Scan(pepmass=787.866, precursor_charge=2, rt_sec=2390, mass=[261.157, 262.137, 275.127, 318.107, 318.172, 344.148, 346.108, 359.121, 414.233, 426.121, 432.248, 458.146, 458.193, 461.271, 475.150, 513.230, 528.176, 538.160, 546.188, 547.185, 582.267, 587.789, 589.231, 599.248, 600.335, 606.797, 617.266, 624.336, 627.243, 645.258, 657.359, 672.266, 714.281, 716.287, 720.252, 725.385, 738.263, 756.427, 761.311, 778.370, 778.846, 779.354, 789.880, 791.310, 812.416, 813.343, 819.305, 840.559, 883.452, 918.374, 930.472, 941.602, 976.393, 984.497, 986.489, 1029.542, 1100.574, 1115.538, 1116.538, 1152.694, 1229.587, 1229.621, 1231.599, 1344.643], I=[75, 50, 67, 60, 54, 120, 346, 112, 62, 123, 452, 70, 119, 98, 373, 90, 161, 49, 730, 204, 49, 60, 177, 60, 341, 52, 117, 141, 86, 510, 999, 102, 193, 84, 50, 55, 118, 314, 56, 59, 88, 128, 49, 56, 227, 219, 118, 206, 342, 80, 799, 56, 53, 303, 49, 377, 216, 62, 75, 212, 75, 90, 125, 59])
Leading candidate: [Formyl]-MADEAVC[Propionamide]VGPAPTSK (85%)
Calculated monoisotopic mass: 1573.7116 Da | Explained intensity: 59% | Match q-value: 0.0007 | Source protein: Propionyl-CoA carboxylase alpha chain, mitochondrial (PCCA, P05165) | Residues: 105-119 | Neutral mass: 1573.717 Da | Order taken from the database: M1-A2, P10-A11, P12-K15
Ions assigned: [(318.172, "y3-NH3"), (346.108, "b3"), (414.233, "y4-H2O"), (432.248, "y4"), (475.150, "b4"), (528.176, "b5-H2O"), (546.188, "b5"), (600.335, "y6"), (606.797, "y12-NH3(2+)"), (617.266, "a6"), (627.243, "b6-H2O"), (645.258, "b6"), (657.359, "y7"), (756.427, "y8"), (779.354, "parent-NH3(2+)"), (791.310, "a7"), (819.305, "b7"), (918.374, "b8"), (930.472, "y9"), (1029.542, "y10"), (1100.574, "y11"), (1229.621, "y12"), (1344.643, "y13")]

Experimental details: The sample was sourced from Homo sapiens. Conditions of this sample: material: cerebral cortex; clinical group: chronic traumatic encephalopathy; extract: sarkosyl-insoluble fraction. Cleavage enzyme: trypsin. Which instrument? timsTOF Pro.